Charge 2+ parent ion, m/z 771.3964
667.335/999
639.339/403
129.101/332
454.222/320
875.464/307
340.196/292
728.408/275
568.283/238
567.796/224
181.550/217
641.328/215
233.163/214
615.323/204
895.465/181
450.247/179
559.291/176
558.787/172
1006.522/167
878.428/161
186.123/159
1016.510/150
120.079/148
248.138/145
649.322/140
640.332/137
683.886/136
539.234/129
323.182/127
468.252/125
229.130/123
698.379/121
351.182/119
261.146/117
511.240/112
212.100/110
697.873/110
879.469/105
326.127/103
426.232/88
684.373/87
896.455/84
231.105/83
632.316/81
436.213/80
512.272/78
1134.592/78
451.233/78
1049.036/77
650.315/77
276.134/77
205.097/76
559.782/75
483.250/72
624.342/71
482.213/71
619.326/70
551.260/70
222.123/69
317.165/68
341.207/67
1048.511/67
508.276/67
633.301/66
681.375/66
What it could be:
1. KGMHGGVPGGKQFIE - 99%
Modified residues: none
Molecular formula: C68H108N20O19S
Error: -2.5 ppm
From protein: Extracellular glycoprotein lacritin (LACRT, Q9GZZ8)
Position in protein: 104-118
Measured neutral mass: 1540.778 Da
Matched peaks:
667.335/999 b7
639.339/403 a7
129.101/332 unknown
454.222/320 b4
875.464/307 y8
340.196/292 internal-PGGK
728.408/275 unknown
568.283/238 unknown
567.796/224 b12++
181.550/217 unknown
641.328/215 b13++
233.163/214 unknown
615.323/204 internal-PGGKQF
895.465/181 unknown
450.247/179 unknown
559.291/176 b12-NH3++
558.787/172 b12-H2O++
1006.522/167 b11
878.428/161 b10
186.123/159 b2
1016.510/150 unknown
120.079/148 imm F
248.138/145 internal-QF-CO
649.322/140 b7-H2O
640.332/137 unknown
683.886/136 unknown
539.234/129 unknown
323.182/127 unknown
468.252/125 unknown
229.130/123 unknown
698.379/121 b14++ M+1
351.182/119 unknown
261.146/117 y2
511.240/112 b5
212.100/110 unknown
697.873/110 b14++
879.469/105 unknown
326.127/103 internal-GMH
426.232/88 a4
684.373/87 unknown
896.455/84 unknown
231.105/83 unknown
632.316/81 b13-H2O++
436.213/80 b4-H2O
512.272/78 unknown
1134.592/78 b12
451.233/78 unknown
1049.036/77 unknown
650.315/77 b7-NH3
276.134/77 internal-QF
205.097/76 unknown
559.782/75 unknown
483.250/72 a5
624.342/71 unknown
482.213/71 unknown
619.326/70 unknown
551.260/70 unknown
222.123/69 unknown
317.165/68 b3
341.207/67 unknown
1048.511/67 unknown
508.276/67 unknown
633.301/66 unknown
681.375/66 unknown

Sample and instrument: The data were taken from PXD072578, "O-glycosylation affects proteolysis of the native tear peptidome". Taxon: Homo sapiens. Recorded for this sample: material: tear fluid; extract: endogenous peptides (10 kDa filtrate). Peptides analyzed as is, no protease digest. How were the spectra acquired? On Orbitrap Eclipse, using HCD.